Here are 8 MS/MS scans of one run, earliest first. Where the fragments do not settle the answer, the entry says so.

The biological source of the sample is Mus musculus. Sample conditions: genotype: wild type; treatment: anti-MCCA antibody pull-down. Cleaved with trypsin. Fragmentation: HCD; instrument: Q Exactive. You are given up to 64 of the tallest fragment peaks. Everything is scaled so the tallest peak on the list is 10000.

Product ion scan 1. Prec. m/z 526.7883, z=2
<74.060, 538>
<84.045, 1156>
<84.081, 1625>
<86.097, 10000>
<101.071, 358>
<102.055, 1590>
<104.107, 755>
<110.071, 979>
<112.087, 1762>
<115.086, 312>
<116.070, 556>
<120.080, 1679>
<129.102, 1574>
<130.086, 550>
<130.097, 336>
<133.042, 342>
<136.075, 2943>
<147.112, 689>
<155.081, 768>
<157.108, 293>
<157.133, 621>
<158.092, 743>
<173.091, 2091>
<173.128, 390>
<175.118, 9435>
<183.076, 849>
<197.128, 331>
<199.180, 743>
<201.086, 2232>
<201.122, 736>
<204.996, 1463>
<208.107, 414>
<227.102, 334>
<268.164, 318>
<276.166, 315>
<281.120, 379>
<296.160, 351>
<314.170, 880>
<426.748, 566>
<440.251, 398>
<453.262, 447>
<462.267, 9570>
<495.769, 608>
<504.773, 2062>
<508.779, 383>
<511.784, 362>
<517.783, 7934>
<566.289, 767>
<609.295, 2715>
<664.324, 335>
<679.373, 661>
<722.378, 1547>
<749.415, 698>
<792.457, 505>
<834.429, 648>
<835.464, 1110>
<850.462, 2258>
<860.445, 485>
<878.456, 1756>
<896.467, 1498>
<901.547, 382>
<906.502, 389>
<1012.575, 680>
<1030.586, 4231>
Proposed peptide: none found
Observed mass: 1051.562 Da

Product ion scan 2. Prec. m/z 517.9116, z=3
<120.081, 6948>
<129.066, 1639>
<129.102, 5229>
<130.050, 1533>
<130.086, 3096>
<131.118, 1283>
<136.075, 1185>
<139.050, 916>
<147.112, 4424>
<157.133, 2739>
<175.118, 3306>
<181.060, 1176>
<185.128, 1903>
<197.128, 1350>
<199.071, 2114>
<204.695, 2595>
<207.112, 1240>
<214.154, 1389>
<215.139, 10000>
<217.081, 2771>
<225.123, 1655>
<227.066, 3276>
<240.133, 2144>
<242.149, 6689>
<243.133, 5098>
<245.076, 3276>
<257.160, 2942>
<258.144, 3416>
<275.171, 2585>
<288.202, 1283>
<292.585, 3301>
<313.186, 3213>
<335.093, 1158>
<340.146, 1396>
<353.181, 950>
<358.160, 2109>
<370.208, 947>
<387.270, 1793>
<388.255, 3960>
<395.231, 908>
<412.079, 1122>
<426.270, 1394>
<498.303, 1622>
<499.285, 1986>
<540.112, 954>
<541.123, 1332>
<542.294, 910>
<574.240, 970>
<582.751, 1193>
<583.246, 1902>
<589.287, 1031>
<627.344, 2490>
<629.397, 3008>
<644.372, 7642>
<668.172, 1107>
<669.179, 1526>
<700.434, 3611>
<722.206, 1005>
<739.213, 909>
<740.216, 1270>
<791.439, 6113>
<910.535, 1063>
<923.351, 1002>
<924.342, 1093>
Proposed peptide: IEDEQALALQLQK plus an iron(III) ion in place of three protons (+52.911 Da), site not determined (prob. 90%)
Protein match: Myosin-6 (Myh6, Q02566)
Position in protein: 1096-1108
Observed mass: 1550.713 Da
Fragment annotation:
129.10	y1-H2O
130.09	y1-NH3
147.11	y1
215.14	a2
225.12	b2-H2O
243.13	b2
257.16	y2-H2O
258.14	y2-NH3
275.17	y2
313.19	int QAL
340.15	b3-H2O
358.16	b3
370.21	int QLQ
388.26	y3
426.27	int LALQ
498.30	y4-H2O
499.29	y4-NH3
540.11	b4
629.40	y5
668.17	b5
700.43	y6
739.21	b6

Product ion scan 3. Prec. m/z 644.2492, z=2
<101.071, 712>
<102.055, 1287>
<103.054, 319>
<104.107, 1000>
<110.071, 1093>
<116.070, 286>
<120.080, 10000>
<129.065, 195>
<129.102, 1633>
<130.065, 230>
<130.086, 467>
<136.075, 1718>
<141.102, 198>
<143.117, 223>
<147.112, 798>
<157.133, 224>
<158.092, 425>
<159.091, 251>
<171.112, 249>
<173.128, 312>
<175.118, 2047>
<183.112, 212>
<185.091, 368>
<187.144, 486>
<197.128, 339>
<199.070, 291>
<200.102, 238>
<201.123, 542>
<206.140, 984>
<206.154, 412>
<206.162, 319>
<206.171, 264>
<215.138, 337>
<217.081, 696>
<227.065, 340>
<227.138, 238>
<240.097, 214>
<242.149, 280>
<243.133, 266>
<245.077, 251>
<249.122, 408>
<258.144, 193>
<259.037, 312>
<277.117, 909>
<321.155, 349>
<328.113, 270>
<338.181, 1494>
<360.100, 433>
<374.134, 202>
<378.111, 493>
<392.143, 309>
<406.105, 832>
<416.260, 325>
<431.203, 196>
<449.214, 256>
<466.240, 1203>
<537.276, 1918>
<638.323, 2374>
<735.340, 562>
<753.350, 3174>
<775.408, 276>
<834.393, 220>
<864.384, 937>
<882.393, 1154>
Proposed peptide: C[+39.9949]DFEDTAQYR (prob. 75%)
Observed mass: 1286.484 Da
Fragment annotation:
101.07	Q immonium
102.06	E immonium
120.08	F immonium
136.08	Y immonium
158.09	y1-NH3
175.12	y1
199.07	int DT-H2O
200.10	int AQ
217.08	int DT
227.07	int ED-H2O
245.08	int ED
249.12	int FE-CO
259.04	b2
277.12	int FE
321.16	y2-NH3
338.18	y2
374.13	int DFE-H2O
378.11	a3
392.14	int DFE
406.11	b3
449.21	y3-NH3
466.24	y3
537.28	y4
638.32	y5
735.34	y6-H2O
753.35	y6
864.38	y7-H2O
882.39	y7

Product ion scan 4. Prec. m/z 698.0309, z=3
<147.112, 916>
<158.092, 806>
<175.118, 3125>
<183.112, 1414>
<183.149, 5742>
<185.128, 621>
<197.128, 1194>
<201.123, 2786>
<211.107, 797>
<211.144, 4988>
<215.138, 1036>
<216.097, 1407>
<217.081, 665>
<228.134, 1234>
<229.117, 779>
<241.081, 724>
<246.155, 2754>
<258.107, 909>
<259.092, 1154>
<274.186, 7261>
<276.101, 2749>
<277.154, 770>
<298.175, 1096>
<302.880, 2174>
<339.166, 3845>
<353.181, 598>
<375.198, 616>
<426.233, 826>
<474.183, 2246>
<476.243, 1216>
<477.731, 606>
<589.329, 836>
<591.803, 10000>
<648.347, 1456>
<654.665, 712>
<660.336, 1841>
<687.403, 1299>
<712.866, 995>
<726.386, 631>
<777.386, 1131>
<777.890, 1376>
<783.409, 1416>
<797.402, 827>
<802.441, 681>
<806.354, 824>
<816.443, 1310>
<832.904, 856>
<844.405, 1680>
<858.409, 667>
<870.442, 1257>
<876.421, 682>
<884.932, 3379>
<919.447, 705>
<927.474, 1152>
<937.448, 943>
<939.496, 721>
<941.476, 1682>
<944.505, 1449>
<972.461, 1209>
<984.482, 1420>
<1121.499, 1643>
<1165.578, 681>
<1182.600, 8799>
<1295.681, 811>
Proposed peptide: IPLSQEEIPLQGH[+57.0215]AFEAR (prob. 70%)
Observed mass: 2091.071 Da
Fragment annotation:
158.09	y1-NH3
175.12	y1
183.11	int LS-H2O
183.15	a2
201.12	int LS
211.14	b2
216.10	int SQ
241.08	int EE-H2O
246.16	y2
258.11	int QE
259.09	int EE
298.18	int PLS
375.20	y3
426.23	int PLSQ
474.18	int SQEE
477.73	y8-H2O²⁺
591.80	y10²⁺
648.35	y11²⁺
660.34	y17³⁺
712.87	y12²⁺
777.39	y13²⁺
777.89	y13²⁺+i
797.40	b7
832.90	y14-NH3²⁺
844.41	y7
876.42	y15-NH3²⁺
884.93	y15²⁺
941.48	y16²⁺
972.46	y8
1165.58	y10-NH3
1182.60	y10
1295.68	y11

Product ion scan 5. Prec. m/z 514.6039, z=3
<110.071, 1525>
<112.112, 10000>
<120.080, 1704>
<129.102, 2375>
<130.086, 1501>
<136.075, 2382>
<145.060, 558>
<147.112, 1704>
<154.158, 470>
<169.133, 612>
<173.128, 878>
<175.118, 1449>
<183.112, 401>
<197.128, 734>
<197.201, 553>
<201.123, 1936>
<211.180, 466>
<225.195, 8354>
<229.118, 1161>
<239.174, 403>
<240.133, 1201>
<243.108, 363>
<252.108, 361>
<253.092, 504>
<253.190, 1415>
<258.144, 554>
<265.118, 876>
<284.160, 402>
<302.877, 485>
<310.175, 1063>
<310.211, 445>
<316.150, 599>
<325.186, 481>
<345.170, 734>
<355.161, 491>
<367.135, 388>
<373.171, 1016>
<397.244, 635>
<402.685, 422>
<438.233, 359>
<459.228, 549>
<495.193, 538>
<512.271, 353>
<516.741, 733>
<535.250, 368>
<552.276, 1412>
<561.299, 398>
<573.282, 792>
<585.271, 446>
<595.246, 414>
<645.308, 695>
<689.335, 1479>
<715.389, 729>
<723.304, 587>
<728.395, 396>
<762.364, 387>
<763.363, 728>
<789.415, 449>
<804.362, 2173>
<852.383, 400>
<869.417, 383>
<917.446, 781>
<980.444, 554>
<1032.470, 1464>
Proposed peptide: [+26.0157]-LLGSLDIDHNQYK (prob. 85%)
Monoisotopic mass: 1540.7886 Da
Mass error: +0.9 ppm
Observed mass: 1540.790 Da
Residues the ladder does not order: L1-L2
Fragment annotation:
110.07	H immonium
112.11	a1
129.10	y1-H2O
130.09	y1-NH3
136.08	Y immonium
145.06	int GS
147.11	y1
173.13	int SL-CO
183.11	int SL-H2O
201.12	int SL
225.20	a2
229.12	int LD
240.13	int LGS-H2O
243.11	int NQ
252.11	int HN
253.09	int DH
253.19	b2
258.14	int LGS
310.18	y2
310.21	b3
316.15	int SLD
345.17	y5²⁺
367.14	int DHN
373.17	int GSLD
397.24	b4
402.69	y6²⁺
438.23	y3
459.23	y7²⁺
495.19	int DHNQ
516.74	y8²⁺
535.25	y4-NH3
552.28	y4
573.28	y9²⁺
645.31	y11²⁺
689.34	y5
804.36	y6
917.45	y7
1032.47	y8

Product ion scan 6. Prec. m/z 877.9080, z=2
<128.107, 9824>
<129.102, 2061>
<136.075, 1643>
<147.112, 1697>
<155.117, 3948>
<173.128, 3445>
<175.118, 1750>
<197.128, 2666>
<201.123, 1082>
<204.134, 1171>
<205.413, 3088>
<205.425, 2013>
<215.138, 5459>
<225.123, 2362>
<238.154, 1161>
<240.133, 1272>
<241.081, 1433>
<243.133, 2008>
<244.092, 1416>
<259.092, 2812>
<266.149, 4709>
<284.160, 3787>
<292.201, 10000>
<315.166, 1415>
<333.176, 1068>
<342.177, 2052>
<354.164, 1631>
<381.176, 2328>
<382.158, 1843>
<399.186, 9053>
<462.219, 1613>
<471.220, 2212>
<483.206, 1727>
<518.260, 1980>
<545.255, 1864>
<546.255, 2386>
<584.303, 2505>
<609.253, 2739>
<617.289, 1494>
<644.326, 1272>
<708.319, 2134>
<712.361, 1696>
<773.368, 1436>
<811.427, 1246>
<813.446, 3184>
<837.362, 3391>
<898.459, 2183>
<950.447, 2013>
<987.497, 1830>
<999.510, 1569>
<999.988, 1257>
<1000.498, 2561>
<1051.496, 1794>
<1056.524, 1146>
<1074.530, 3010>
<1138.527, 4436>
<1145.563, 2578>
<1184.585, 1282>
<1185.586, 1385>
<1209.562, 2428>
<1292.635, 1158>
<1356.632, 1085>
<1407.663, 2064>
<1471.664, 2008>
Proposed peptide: [+42.0106]-LQDFASTIEVM[+15.9949]EEGK (prob. 85%)
Monoisotopic mass: 1753.8080 Da
Mass error: -3.8 ppm
Protein match: Myosin-11 (Myh11, O08638)
Position in protein: 1380-1394
Observed mass: 1753.801 Da
Residues the ladder does not order: L1-Q2
Fragment annotation:
128.11	a1
129.10	y1-H2O
147.11	y1
197.13	int TI-H2O
204.13	y2
215.14	int TI
225.12	int IE-H2O
241.08	int EE-H2O
243.13	int IE
244.09	int QD
259.09	int EE
266.15	b2-H2O
284.16	b2
315.17	y3-H2O
333.18	y3
381.18	b3-H2O
382.16	b3-NH3
399.19	b3
462.22	y4
518.26	a4
545.26	y5-CH4SO
546.26	b4
609.25	y5
617.29	b5
644.33	y6-CH4SO
708.32	y6
773.37	y7-CH4SO
837.36	y7
950.45	y8
987.50	y9-CH4SO
1051.50	y9
1074.53	y10-CH4SO
1138.53	y10
1145.56	y11-CH4SO
1209.56	y11
1292.64	y12-CH4SO
1356.63	y12
1407.66	y13-CH4SO
1471.66	y13

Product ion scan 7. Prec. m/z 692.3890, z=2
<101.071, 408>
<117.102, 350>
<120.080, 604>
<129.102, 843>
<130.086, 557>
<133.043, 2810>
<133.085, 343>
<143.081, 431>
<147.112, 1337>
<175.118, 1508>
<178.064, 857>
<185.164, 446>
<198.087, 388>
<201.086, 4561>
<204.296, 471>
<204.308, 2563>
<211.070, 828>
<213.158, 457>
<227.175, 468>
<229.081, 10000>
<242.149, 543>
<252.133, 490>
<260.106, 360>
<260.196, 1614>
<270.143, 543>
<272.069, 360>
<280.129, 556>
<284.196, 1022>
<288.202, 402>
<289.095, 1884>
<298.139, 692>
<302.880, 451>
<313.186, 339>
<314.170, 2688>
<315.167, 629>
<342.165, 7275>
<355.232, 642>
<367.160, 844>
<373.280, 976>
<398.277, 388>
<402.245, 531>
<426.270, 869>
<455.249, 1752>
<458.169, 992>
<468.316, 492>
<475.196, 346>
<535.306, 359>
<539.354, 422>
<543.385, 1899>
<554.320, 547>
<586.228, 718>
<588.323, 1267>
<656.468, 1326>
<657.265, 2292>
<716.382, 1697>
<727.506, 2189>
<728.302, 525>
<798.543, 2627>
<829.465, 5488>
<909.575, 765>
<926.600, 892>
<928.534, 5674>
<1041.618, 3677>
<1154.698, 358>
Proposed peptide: E[-18.0106]SVC[+57.0215]QAALGLILK (prob. 55%); else ES[-18.0106]VC[+57.0215]QAALGLILK (prob. 35%)
The site of the modification is ambiguous.
Protein match: Methylcrotonoyl-CoA carboxylase subunit alpha, mitochondrial (Mccc1, Q99MR8)
Position in protein: 502-514
Observed mass: 1382.763 Da
Fragment annotation (best match):
101.07	Q immonium
129.10	y1-H2O
130.09	y1-NH3
133.04	C(cam) immonium
147.11	y1
242.15	int ALG
260.20	y2
270.14	a3
280.13	b3-H2O
284.20	int LGL
298.14	b3
313.19	int AALG
355.23	int ALGL
373.28	y3
458.17	b4
475.20	int SVC[+57.0215]Q
535.31	y10-NH3²⁺
543.39	y5
586.23	b5
656.47	y6
657.27	b6
727.51	y7
728.30	b7
798.54	y8
909.58	y9-NH3
926.60	y9

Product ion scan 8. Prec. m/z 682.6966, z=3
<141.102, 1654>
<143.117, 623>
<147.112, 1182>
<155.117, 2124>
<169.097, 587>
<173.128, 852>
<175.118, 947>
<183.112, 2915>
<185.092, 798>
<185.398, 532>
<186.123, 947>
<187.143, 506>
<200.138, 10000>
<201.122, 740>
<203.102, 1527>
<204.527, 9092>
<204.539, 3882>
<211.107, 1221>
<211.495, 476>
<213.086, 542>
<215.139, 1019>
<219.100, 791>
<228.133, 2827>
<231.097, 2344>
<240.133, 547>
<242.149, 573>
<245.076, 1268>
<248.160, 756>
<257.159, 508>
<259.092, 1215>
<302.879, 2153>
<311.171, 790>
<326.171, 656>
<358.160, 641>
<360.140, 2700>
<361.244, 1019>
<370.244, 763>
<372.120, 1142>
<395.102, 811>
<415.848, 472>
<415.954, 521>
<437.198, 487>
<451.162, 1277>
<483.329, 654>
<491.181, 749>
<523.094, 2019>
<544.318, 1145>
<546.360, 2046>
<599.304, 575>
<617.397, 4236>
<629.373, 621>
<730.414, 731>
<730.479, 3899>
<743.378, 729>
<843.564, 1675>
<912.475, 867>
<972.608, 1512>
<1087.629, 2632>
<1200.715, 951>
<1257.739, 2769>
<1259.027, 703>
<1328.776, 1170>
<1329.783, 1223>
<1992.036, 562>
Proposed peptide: NLTEEMAGLDEIIAK[+57.0215]LTK (prob. 90%)
Monoisotopic mass: 2045.0715 Da
Mass error: -1.7 ppm
Protein match: Myosin-6 (Myh6, Q02566)
Position in protein: 979-996
Observed mass: 2045.068 Da
Residues the ladder does not order: N1-L2, T3-E5
Fragment annotation:
147.11	y1
187.14	int LT-CO
200.14	a2
203.10	int TE-CO
211.11	b2-NH3
213.09	int TE-H2O
215.14	int LT
228.13	b2
231.10	int TE
242.15	int AGL
245.08	int DE
248.16	y2
257.16	int AK[+57.0215]
259.09	int EE
311.17	b3-H2O
358.16	int LDE
360.14	int TEE
361.24	y3
370.24	int IAK[+57.0215]
483.33	int IIAK[+57.0215]
491.18	int TEEM
544.32	y9²⁺
546.36	y4
617.40	y5
629.37	y11²⁺
730.41	y13²⁺
730.48	y6
843.56	y7
972.61	y8
1087.63	y9
1200.72	y10
1257.74	y11
1328.78	y12
1329.78	y12+i